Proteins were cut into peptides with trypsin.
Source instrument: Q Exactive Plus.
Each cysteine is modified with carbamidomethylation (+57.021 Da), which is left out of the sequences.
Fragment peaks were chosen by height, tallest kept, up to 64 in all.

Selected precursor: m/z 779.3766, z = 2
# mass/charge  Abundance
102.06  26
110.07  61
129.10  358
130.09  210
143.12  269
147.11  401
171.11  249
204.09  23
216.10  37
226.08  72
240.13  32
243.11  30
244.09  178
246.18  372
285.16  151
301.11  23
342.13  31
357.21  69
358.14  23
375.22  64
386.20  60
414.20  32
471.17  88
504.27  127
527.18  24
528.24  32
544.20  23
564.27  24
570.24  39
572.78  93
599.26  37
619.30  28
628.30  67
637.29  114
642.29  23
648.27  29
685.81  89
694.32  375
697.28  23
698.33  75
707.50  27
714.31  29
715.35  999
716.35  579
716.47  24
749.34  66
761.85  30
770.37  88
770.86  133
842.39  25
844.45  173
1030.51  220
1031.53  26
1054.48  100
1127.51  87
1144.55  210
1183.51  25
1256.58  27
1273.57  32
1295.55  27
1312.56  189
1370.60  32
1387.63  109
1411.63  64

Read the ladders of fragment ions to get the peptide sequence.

The precursor, m/z 779.3766 with charge state 2+, has neutral mass 1556.739 Da.

Start at 19.018 (water plus a proton) and follow the y series from the C-terminus:
y1 147.11: +128.09 = K
y2 246.18: +99.07 = V
y3 375.22: +129.04 = E
y4 504.27: +129.05 = E
y5 619.30: +115.03 = D
y6 716.35: +97.05 = P
y7 844.45: +128.10 = K
y 1030.51: +186.06 = a gap (could be W, or A + D, or E + G, in either order)
y 1144.55: +114.04 = N
y 1387.63: +243.08 = a gap (could be D + Q, or E + N, in either order)
What remains between the final y ion and the whole peptide (MH+)? 170.12 = a gap (could be A + V, or G + L/I, in either order)

Start at 1.007 (a proton) and follow the b series from the N-terminus:
b2 171.11: +170.10 = a gap (could be A + V, or G + L/I, in either order)
b3 285.16: +114.05 = N
b4 414.20: +129.04 = E
b5 528.24: +114.04 = N
b 714.31: +186.07 = a gap (could be W, or A + D, or E + G, in either order)
b 842.39: +128.08 = K
b 1054.48: +212.09 = a gap (could be D + P, in either order)
b 1183.51: +129.03 = E
b 1312.56: +129.05 = E
b 1411.63: +99.07 = V
Spacing between the final b ion and MH+ minus water: 128.11 = K

Together the steps give {170.10}NEN{186.07}KPDEEVK, with each open stretch written as its mass.

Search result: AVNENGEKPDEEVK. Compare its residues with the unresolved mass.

- AV: calculated 170.106, observed 170.10
- GE: calculated 186.064, observed 186.07
Whole peptide: calculated 1556.732 Da, measured 1556.739.

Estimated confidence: 0.99
Fragment assignments: 102.06 Imm-E; 129.10 y1-H2O; 130.09 y1-NH3; 143.12 a2; 147.11 y1; 171.11 b2; 216.10 internal-NE-CO; 226.08 internal-NE-H2O; 244.09 internal-NE; 246.18 y2; 285.16 b3; 301.11 internal-ENG; 342.13 internal-PDE; 357.21 y3-H2O; 358.14 internal-NEN; 375.22 y3; 386.20 a4; 414.20 b4; 471.17 internal-PDEE; 504.27 y4; 528.24 b5; 564.27 y10-NH3^2+; 570.24 internal-PDEEV; 572.78 y10^2+; 619.30 y5; 628.30 y11-H2O^2+; 637.29 y11^2+; 648.27 b12-NH3^2+; 685.81 y12-NH3^2+; 694.32 y12^2+; 697.28 b7-NH3; 698.33 y6-H2O; 714.31 b7; 716.35 y6; 770.37 p-H2O^2+; 770.86 p-NH3^2+; 842.39 b8; 844.45 y7; 1030.51 y9; 1054.48 b10; 1127.51 y10-NH3; 1144.55 y10; 1183.51 b11; 1256.58 y11-NH3; 1273.57 y11; 1295.55 b12-NH3; 1312.56 b12; 1370.60 y12-NH3; 1387.63 y12; 1411.63 b13